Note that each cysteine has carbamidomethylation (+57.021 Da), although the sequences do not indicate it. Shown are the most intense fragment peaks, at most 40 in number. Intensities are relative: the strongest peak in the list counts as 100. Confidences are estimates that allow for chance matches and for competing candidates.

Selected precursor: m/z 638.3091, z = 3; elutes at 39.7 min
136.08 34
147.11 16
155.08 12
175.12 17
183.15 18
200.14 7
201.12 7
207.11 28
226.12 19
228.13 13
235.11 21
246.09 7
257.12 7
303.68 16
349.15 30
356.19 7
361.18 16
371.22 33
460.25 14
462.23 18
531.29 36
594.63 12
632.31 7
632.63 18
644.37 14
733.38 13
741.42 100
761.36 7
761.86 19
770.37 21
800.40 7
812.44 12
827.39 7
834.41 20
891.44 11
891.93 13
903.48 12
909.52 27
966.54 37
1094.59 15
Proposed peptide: MNKQELIDAVAAQTGASK + a calcium ion in place of two protons (+37.947 Da) (site open)
Chance of being right: 0.40
Annotated peaks: 147.11 = y1 +K; 733.38 = y8; 903.48 = y10 +AV; 770.37 = y15++; 834.41 = y16++ +K; 891.44 = y17++ +N; 594.63 = y17+++; 246.09 = b2 +MN; 761.36 = y15-H2O++; 761.86 = y15-NH3++; 632.31 = precursor-H2O+++; 632.63 = precursor-NH3+++

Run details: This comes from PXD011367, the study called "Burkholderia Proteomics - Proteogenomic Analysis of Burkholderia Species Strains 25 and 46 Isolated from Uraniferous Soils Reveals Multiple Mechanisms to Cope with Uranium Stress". Organism: Burkholderia sp. H5.7(2011). Sample conditions: strain: SRS-46; genome: SAMN08567954; material: cells; treatment: uranyl nitrate; dose: 1000 µM uranium; time: 1 day; medium: 4 M medium with 0.04% yeast extract. The protein sample was treated with trypsin for digestion. The instrument in this experiment was Q Exactive.